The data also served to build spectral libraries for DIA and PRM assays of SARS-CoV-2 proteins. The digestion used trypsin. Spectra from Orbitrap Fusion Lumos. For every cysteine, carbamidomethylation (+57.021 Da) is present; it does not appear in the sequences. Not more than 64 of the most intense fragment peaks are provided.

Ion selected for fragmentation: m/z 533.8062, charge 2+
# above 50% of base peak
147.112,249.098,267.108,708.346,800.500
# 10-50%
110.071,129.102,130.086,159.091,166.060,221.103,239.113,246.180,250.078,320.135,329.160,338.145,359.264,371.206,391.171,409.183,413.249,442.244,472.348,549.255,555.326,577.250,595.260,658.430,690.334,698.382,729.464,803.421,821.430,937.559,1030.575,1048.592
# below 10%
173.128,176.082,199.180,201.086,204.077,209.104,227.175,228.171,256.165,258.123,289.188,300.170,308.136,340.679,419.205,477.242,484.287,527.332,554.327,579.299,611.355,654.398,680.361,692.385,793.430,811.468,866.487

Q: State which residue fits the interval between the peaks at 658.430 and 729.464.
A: The gap equals 71.034 and corresponds to alanine (A), which has a residue mass of 71.037.

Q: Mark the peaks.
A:
| m/z | ion |
|---|---|
| 800.500 | y7+ |
| 249.098 | b2-H2O+ |
| 267.108 | b2+ |
| 147.112 | y1+ |
| 708.346 | b6+ |
| 937.559 | y8+ |
| 690.334 | b6-H2O+ |
| 729.464 | y6+ |
| 246.180 | y2+ |
| 442.244 | internal-AAWL |
| 320.135 | b3-H2O+ |
| 577.250 | b5-H2O+ |
| 391.171 | b4-H2O+ |
| 130.086 | y1-NH3+ |
| 821.430 | b7+ |
| 129.102 | y1-H2O+ |
| 338.145 | b3+ |
| 329.160 | internal-AAW |
| 359.264 | y3+ |
| 110.071 | H immonium |
| 658.430 | y5+ |
| 595.260 | b5+ |
| 472.348 | y4+ |
| 371.206 | internal-AWL |
| 409.183 | b4+ |
| 239.113 | a2+ |
| 159.091 | W immonium |
| 803.421 | b7-H2O+ |
| 258.123 | internal-AW |
| 228.171 | y2-H2O+ |
| 300.170 | internal-WL |
| 209.104 | internal-HA |
| 227.175 | internal-LL |
| 199.180 | internal-LL-CO |
| 793.430 | a7+ |

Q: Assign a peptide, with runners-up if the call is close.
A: EHAAWLLVK (0.99)

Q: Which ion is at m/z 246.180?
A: That peak, m/z 246.180, is y2+: the last 2 residues (VK), charge 1+.

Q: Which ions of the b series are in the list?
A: b2, b3, b4, b5, b6 and b7.

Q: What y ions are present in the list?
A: y1, y2, y3, y4, y5, y6, y7 and y8.